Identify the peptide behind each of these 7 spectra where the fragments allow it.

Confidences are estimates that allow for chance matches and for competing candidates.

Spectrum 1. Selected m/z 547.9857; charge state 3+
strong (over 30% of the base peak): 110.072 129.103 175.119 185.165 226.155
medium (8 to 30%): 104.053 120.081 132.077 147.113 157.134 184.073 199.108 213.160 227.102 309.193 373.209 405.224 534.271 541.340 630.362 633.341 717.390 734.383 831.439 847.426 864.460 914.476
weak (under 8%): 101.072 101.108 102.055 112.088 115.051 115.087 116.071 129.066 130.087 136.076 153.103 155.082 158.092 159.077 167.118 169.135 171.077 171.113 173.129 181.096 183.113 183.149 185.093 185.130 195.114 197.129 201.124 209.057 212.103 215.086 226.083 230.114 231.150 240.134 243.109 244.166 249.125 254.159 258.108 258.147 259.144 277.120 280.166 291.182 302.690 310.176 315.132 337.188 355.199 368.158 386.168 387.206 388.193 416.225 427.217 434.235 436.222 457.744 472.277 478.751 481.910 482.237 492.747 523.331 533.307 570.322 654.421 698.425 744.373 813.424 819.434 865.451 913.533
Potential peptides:
  VISSTGAIALEKVPEK | fairly confident, 90%
Elemental formula: C73H128N18O24
Monoisotopic mass: 1640.9349 Da
Stretches of unproven order: V1-I2, S3-L10, E11-K12, P14-E15
Fragment ions: y1-H2O+ = 129.103, a2+ = 185.165, y3+ = 373.209, y1+ = 147.113, b2+ = 213.160, y1-NH3+ = 130.087, y2-H2O+ = 258.147, b10+ = 913.533, immonium E = 102.055, y3-H2O+ = 355.199, y4+ = 472.277, immonium K = 101.108

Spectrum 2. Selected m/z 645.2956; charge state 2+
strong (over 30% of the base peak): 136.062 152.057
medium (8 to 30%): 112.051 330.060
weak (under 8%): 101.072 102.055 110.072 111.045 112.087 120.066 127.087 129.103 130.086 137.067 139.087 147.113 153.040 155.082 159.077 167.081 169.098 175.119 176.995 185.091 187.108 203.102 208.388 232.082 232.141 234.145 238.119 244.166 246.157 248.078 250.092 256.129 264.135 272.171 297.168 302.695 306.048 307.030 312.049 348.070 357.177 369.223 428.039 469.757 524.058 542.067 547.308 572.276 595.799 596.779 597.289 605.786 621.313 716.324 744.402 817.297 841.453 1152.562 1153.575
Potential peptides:
  SPS[Phospho]PPNSTAPVR | tentative, 55%
  S[Phospho]PSPPNSTAPVR | doubtful, 35%
The peaks do not settle the modification site.
Fragment ions (first sequence): y1+ = 175.119, b2+ = 185.091, y8+ = 841.453, b2-H2O+ = 167.081, y9++ = 469.757, y7+ = 744.402, immonium R-NH3 = 112.087

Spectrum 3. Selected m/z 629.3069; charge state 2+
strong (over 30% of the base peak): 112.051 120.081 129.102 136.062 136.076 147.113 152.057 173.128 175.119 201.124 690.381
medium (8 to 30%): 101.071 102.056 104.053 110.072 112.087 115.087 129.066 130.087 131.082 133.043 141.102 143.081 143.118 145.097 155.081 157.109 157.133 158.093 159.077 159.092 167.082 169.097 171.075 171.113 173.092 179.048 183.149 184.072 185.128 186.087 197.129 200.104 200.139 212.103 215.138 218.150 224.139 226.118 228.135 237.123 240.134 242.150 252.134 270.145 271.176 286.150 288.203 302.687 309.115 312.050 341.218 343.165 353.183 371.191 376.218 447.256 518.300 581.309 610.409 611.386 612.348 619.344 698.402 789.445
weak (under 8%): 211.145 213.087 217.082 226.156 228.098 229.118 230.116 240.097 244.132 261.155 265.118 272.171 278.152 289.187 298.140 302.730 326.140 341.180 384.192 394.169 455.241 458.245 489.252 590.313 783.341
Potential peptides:
  SLS[Phospho]TVATAASAAK | leaning, 80%
  SLST[Phospho]VATAASAAK | doubtful, 15%
  S[Phospho]LSTVATAASAAK | doubtful, 5%
The peaks do not settle the modification site.
Fragment ions (first sequence): y1-H2O+ = 129.102, a2+ = 173.128, y8+ = 690.381, y1+ = 147.113, b2+ = 201.124, y1-NH3+ = 130.087, b3-H3PO4+ = 270.145, y7+ = 619.344, y2-H2O+ = 200.139, y4+ = 376.218, b4-H3PO4+ = 371.191, int AAS-H2O = 212.103, y9+ = 789.445, y3-H2O+ = 271.176, y6+ = 518.300, y5+ = 447.256, y2+ = 218.150, int AAS = 230.116, y3+ = 289.187

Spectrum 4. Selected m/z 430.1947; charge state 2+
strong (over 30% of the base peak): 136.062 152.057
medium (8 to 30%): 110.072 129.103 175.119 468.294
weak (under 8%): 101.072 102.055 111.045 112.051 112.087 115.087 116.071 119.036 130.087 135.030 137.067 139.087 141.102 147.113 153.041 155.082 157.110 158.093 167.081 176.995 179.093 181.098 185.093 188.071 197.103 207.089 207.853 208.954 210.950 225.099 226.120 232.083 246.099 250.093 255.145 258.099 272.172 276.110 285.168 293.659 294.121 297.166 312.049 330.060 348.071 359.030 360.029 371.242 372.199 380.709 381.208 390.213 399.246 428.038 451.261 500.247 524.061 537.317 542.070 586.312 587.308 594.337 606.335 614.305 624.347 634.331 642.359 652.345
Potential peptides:
  HSS[Phospho]PPVR | fairly confident, 85%
  HS[Phospho]SPPVR | doubtful, 10%
The peaks do not settle the modification site.
Elemental formula: C33H55N12O13P
Monoisotopic mass: 858.3749 Da
Stretches of unproven order: H1-S2, P5-V6
Fragment ions (first sequence): immonium H = 110.072, y1+ = 175.119, y4+ = 468.294, b2+ = 225.099, precursor-H3PO4++ = 381.208, immonium R-NH3 = 112.087, y6-H3PO4+ = 624.347, y5-H3PO4+ = 537.317, y1-NH3+ = 158.093, b2-H2O+ = 207.089, b3-H3PO4+ = 294.121, a2+ = 197.103, y4-NH3+ = 451.261, y1-H2O+ = 157.110, y3+ = 371.242

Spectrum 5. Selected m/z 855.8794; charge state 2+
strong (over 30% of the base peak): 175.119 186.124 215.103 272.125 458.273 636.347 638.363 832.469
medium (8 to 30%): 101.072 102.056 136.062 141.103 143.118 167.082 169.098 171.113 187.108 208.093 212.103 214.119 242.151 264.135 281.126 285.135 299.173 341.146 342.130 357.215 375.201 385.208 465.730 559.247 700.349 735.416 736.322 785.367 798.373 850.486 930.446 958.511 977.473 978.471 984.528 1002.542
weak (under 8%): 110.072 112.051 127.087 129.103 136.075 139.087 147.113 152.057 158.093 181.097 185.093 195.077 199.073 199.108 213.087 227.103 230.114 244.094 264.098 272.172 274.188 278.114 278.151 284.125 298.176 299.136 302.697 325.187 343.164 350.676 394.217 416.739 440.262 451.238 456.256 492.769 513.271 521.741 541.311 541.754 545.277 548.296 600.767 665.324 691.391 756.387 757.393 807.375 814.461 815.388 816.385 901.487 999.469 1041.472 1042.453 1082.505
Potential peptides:
  DVGIQTS[Phospho]PPPT[Phospho]PSVR | leaning, 80%
  DVGIQT[Phospho]SPPPT[Phospho]PSVR | doubtful, 20%
The peaks do not settle the modification site.
Fragment ions (first sequence): y4+ = 458.273, y8-H3PO4+ = 832.469, b3+ = 272.125, y6-H3PO4+ = 638.363, b2+ = 215.103, y1+ = 175.119, a2+ = 187.108, int GI-CO = 143.118, a4+ = 357.215, y8+ = 930.446, int IQ = 242.151, int GI = 171.113, b4+ = 385.208, immonium Q = 101.072, int QT-H2O = 212.103, y7-H3PO4+ = 735.416, y14++ = 798.373, int GIQ = 299.173, y8++ = 465.730, int PS-H2O = 167.082, y4-H2O+ = 440.262, y8-H3PO4++ = 416.739, y9-H3PO4+ = 999.469, y1-NH3+ = 158.093, y2+ = 274.188, int PS = 185.093, y5-H3PO4+ = 541.311, int QT = 230.114, y7-H2O+ = 815.388, b5+ = 513.271

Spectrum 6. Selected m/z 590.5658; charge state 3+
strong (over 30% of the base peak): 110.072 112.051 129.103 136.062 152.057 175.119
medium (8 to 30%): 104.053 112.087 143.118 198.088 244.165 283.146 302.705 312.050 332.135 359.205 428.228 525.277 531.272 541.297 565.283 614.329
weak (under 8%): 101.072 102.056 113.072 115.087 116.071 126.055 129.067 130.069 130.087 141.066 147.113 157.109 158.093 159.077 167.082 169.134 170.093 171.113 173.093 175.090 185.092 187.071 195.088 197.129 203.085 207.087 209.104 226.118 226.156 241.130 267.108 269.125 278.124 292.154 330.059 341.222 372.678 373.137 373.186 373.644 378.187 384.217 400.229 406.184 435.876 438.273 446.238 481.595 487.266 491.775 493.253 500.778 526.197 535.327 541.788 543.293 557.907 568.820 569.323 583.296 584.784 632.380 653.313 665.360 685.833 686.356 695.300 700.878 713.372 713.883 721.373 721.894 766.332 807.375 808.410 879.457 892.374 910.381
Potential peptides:
  AGS[Phospho]AHGTMASGVHS[Phospho]PSR | confident, 99%
Elemental formula: C64H106N24O29P2S
Monoisotopic mass: 1768.6753 Da
Stretches of unproven order: A1-G2, S3-V12, P15-S16
Fragment ions: immonium H = 110.072, y1+ = 175.119, y3+ = 359.205, y5-H3PO4+ = 565.283, y5++ = 332.135, y4-H3PO4+ = 428.228, y5-H3PO4++ = 283.146, immonium M = 104.053, b3-H3PO4+ = 198.088, immonium R-NH3 = 112.087, y8-H3PO4+ = 808.410, y13-H3PO4++ = 653.313, a2+ = 101.072, y12-H3PO4++ = 584.784, y7-H3PO4+ = 721.373, precursor-H3PO4+++ = 557.907, b11-H3PO4+ = 910.381, b4-H3PO4+ = 269.125, y1-H2O+ = 157.109, y1-NH3+ = 158.093, b5-H3PO4+ = 406.184, b2+ = 129.067, y4+ = 526.197, y9-H3PO4+ = 879.457, b9-H3PO4+ = 766.332, b8-H3PO4+ = 695.300

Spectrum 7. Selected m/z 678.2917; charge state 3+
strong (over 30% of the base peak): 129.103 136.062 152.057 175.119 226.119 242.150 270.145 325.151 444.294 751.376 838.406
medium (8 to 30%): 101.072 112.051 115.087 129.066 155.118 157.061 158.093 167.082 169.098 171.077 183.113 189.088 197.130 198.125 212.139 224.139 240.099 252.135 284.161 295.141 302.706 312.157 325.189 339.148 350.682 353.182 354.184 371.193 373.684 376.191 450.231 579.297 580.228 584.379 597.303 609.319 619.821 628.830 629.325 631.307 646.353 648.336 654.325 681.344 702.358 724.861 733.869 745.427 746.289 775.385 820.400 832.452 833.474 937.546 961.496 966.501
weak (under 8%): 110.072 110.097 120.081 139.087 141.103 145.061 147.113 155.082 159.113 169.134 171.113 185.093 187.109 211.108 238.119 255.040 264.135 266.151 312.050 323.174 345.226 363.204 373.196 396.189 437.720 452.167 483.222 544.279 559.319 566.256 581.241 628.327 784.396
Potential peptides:
  SS[Phospho]LTS[Phospho]GSSSIKSPGFSTSR | doubtful, 35%
  SS[Phospho]LTSGS[Phospho]SSIKSPGFSTSR | doubtful, 15%
  S[Phospho]SLTS[Phospho]GSSSIKSPGFSTSR | doubtful, 15%
  SS[Phospho]LTSGSS[Phospho]SIKSPGFSTSR | doubtful, 10%
The peaks do not settle the modification site.
Fragment ions (first sequence): y7+ = 751.376, y8+ = 838.406, b3-H3PO4+ = 270.145, y1+ = 175.119, y9+ = 966.501, y4+ = 450.231, y7++ = 376.191, y6+ = 654.325, b2-H3PO4+ = 157.061, y15-H3PO4++ = 733.869, b4-H3PO4+ = 371.193, y8-H2O+ = 820.400, y5+ = 597.303, y1-NH3+ = 158.093, y5-H2O+ = 579.297, y3+ = 363.204, b2+ = 255.040, immonium F = 120.081, y16-H3PO4++ = 784.396

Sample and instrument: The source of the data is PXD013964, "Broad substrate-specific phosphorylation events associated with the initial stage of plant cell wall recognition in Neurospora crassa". Organism of origin: Neurospora crassa. Protein cleavage by trypsin. The spectra were recorded on Q Exactive.